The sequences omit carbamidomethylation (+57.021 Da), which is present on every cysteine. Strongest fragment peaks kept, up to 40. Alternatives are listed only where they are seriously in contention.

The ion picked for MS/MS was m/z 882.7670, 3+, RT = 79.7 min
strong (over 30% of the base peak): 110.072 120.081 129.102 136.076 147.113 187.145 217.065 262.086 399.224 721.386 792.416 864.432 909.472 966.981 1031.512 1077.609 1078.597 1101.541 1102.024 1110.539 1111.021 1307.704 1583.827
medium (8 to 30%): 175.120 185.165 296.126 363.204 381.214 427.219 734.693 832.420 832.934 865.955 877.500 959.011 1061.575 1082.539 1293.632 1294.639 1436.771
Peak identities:
immonium F	120.081
y1-H2O	129.102
immonium Y	136.076
y1	147.113
b3-H2O	296.126
a4	399.224
b4	427.219
y7	721.386
y14²⁺	792.416
y15²⁺	865.955
y8	877.500
y16²⁺	909.472
y17²⁺	966.981
y18²⁺	1031.512
y10	1077.609
y20-H2O²⁺	1101.541
y20-NH3²⁺	1102.024
y20²⁺	1110.539
y12	1307.704
y13	1436.771
y14	1583.827
Peptide matches:
1) (-17.03)-QTTIGTEDSFFEMVSIRPGGVYTK, probability 99%
Chemical formula: C118H180N28O39S
Explained intensity: 62%
Measured neutral mass: 2645.279 Da

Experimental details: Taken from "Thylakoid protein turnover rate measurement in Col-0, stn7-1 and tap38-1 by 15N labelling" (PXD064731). Biological source: Arabidopsis thaliana. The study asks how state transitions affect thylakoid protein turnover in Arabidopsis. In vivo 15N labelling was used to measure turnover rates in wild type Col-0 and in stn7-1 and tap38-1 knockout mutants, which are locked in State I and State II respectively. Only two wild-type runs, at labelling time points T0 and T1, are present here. Sample details: strain: Col-0; genotype: wild type; treatment: 15N metabolic labelling. Proteins were proteolysed with trypsin. Spectra were acquired by HCD fragmentation; the instrument was Orbitrap Exploris 240.